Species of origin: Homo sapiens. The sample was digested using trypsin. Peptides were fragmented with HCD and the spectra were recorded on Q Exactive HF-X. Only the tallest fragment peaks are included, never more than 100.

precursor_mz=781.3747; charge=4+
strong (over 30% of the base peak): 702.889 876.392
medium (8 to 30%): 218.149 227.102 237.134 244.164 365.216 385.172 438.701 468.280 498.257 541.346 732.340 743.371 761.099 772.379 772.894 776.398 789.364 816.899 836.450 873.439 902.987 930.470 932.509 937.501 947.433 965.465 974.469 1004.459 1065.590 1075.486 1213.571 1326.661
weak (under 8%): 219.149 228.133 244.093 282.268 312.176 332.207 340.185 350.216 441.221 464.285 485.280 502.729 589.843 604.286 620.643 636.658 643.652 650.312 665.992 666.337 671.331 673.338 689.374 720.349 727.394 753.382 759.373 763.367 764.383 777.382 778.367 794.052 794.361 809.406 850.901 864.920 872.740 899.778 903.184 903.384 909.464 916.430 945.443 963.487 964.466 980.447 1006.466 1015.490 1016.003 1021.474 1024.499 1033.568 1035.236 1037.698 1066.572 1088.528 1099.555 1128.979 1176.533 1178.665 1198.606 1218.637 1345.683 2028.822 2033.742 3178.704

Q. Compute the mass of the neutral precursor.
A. Mass (neutral) 3121.470 Da, computed as (m/z − 1.00728) × 4.

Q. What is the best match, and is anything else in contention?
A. DKANMQHRYVELFLNSTAGASGGAYEHR
Match probability: 99%

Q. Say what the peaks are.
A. y2 = 312.176, y3 = 441.221, y4 = 604.286, y6 = 732.340, y7 = 789.364, y8 = 876.392, y8++ = 438.701, y9 = 947.433, y10 = 1004.459, y10++ = 502.729, y11 = 1075.486, y12 = 1176.533, b12++ = 743.371, b13++ = 816.899, b14++ = 873.439, b15++ = 930.470, b15+++ = 620.643, b17++ = 1024.499, b19++ = 1088.528, b2-NH3 = 227.102, b14-NH3++ = 864.920, b16-NH3++ = 965.465, b17-H2O++ = 1015.490, b17-NH3++ = 1016.003
Probably co-isolated: SAPELKTGISDVFAK, 2+, precursor 781.92. Ions: y2 = 218.149, y3 = 365.216, b4 = 385.172, y4 = 464.285, b5 = 498.257, b7 = 727.394, y8 = 836.450, y9 = 937.501, y10 = 1065.590, b11 = 1099.555